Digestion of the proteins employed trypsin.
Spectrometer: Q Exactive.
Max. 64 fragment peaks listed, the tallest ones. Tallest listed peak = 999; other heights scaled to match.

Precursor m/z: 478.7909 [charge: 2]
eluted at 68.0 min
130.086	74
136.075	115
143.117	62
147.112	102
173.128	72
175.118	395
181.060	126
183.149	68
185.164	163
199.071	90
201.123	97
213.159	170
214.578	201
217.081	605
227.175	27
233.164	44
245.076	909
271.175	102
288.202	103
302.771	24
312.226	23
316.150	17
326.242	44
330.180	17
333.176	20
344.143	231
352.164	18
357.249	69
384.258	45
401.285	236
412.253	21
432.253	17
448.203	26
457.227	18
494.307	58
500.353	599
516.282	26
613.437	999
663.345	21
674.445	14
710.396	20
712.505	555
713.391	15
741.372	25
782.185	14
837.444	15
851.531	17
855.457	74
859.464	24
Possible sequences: {"DEVLVILR": "very high, 99%"}
Mods: none
Precursor error: -3.1 ppm
Explained intensity: 77%
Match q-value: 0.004
Precursor neutral mass: 955.567 Da
Ions assigned:
mz,ion
613.44,y5
245.08,b2
217.08,a2
500.35,y4
712.51,y6
175.12,y1
401.29,y3
344.14,b3
213.16,internal VL
185.16,internal VL-CO
288.20,y2
271.18,y2-NH3
384.26,y3-NH3
326.24,internal LVI
227.18,internal IL
312.23,internal VLV
457.23,b4
316.15,a3